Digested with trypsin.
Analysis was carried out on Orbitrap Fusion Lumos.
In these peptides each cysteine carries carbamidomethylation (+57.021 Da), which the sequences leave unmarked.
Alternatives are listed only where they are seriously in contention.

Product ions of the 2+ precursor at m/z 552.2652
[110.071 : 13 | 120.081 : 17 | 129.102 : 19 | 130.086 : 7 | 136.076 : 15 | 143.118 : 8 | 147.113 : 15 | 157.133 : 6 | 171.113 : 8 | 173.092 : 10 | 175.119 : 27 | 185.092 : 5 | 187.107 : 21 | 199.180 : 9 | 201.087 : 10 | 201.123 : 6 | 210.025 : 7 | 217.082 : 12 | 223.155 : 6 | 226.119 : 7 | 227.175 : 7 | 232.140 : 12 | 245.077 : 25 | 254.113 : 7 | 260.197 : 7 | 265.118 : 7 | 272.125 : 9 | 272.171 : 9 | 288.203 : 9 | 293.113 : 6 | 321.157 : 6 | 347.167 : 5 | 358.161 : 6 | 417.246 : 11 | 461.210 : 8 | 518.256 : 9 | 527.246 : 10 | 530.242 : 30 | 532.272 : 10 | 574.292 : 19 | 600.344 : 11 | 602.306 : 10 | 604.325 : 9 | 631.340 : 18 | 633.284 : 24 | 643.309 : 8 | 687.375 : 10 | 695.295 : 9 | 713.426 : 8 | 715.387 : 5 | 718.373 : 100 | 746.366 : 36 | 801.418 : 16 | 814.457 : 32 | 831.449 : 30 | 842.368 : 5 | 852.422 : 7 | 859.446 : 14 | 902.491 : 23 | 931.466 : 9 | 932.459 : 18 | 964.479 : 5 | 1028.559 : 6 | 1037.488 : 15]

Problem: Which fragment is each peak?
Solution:
- y1+ +R, 175.12
- y4+ +EVD, 518.26
- y5+ +D, 633.28
- y6+ +I, 746.37
- y7+ +I, 859.45
- b2+ +DE, 245.08
- b3+ +I, 358.16
- a2+, 217.08

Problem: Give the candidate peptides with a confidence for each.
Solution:
  DEIIDEVDR	99%
Likely interfering peptide: EAAISVDELR [z=2] - b2+ 201.09, b3+ 272.13, y2+ 288.20, y3+ 417.25, y4+ 532.27, y5+ 631.34, y6+ 718.37, y8+ 902.49